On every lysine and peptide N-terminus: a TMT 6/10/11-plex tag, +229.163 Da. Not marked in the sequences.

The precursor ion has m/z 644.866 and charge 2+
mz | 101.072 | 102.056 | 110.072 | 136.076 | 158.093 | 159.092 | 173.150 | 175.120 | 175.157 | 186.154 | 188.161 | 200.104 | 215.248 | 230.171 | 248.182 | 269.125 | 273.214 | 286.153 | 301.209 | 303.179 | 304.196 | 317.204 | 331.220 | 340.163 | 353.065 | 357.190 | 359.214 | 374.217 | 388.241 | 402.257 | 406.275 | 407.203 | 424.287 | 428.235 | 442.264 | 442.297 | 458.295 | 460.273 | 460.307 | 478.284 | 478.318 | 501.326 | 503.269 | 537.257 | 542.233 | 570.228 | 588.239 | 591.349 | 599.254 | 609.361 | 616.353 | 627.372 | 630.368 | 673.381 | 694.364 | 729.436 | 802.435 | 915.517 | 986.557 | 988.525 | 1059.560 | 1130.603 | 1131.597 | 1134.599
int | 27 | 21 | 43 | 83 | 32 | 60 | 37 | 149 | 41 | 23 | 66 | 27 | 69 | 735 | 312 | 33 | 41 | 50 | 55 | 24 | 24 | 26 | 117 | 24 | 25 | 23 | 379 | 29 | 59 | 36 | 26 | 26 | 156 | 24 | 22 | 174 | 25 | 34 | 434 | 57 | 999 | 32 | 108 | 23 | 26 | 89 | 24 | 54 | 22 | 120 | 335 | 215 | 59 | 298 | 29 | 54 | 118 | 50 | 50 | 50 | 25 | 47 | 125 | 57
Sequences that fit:
1. ASIDWLAQR	confident, 99%
PTMs: only the fixed ones | Chemical formula: C55[13C]4H94N15[15N]O16 | Explained intensity: 33% | Cleavages seen: 8 of 8 | Protein match: Lanosterol synthase (LSS, P48449) | Taxon: Homo sapiens | Observed mass: 1287.717 Da | Residues whose order the peaks leave open: none
Fragment ions: 175.120 [y1], 303.179 [y2], 374.217 [y3], 673.381 [y5], 988.525 [y8], 301.209 [b1], 388.241 [b2], 501.326 [b3], 616.353 [b4], 802.435 [b5], 915.517 [b6], 986.557 [b7], 158.093 [y1-NH3], 286.153 [y2-NH3], 357.190 [y3-NH3], 273.214 [a1], 101.072 [immonium Q], 159.092 [immonium W], 230.171 [cleaved tag]

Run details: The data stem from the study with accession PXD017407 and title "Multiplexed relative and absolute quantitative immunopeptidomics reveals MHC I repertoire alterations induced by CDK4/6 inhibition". The biological material was derived from Homo sapiens. Proteins were digested with trypsin. MS2 spectra: HCD, acquired on Q Exactive HF.